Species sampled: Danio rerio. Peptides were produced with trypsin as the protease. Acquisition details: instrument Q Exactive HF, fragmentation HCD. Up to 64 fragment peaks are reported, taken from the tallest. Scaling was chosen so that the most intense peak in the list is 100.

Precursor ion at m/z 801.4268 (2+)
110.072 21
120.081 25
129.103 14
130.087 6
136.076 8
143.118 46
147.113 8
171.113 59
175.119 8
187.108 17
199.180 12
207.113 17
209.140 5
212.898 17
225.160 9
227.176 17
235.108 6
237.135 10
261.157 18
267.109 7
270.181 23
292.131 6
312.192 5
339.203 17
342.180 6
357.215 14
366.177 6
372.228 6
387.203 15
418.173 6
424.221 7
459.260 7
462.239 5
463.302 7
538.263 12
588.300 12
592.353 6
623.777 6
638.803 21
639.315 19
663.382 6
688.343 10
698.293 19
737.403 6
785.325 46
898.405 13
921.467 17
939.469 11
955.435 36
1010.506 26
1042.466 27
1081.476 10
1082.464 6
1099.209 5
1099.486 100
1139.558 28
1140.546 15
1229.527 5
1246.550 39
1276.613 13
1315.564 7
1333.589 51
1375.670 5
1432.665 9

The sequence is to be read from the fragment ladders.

Neutral mass 1600.839 Da (precursor m/z 801.4268, 2+).

y series from the C-terminal end, starting value H2O + H+ (19.018):
y1 175.119: +156.101 = R
y? 737.403: +562.284 = a stretch of undetermined residues
y? 939.469: +202.066 = maybe A + M, or D + S; order not shown
y? 1010.506: +71.037 = A
y? 1139.558: +129.052 = E
y? 1276.613: +137.055 = H
y? 1375.670: +99.057 = V
Gap between the last y ion and the whole peptide (MH+): 226.18 = tentatively L/I + L/I

Stepping through the b ions from the N-terminus, beginning from a proton (1.007):
b2 227.176: +226.169 = tentatively L/I + L/I
b4 463.302: +236.126 = maybe H + V; order not shown
b5 592.353: +129.051 = E
b6 663.382: +71.029 = A

Partial sequence: [gap 226.169]VHEA[gap 202.066][gap 562.284]R.

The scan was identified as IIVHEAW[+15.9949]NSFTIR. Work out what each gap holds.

The gap of 226.169 is II, calculated 226.168.
The gap of 202.066 is W[+15.9949], calculated 202.074.
The gap of 562.284 is NSFTI, calculated 562.275.
Peptide mass: 1600.836 Da (calculated).

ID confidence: 90%
Matched peaks: 110.07 Imm-H, 120.08 Imm-F, 175.12 y1, 199.18 a2, 227.18 b2, 366.18 int VHE, 372.23 y3-NH3, 424.22 b7-H2O²⁺, 463.30 b4, 592.35 b5, 638.80 y10²⁺, 663.38 b6, 688.34 y11²⁺, 737.40 y6, 921.47 y7-H2O, 939.47 y7, 1010.51 y8, 1139.56 y9, 1276.61 y10, 1375.67 y11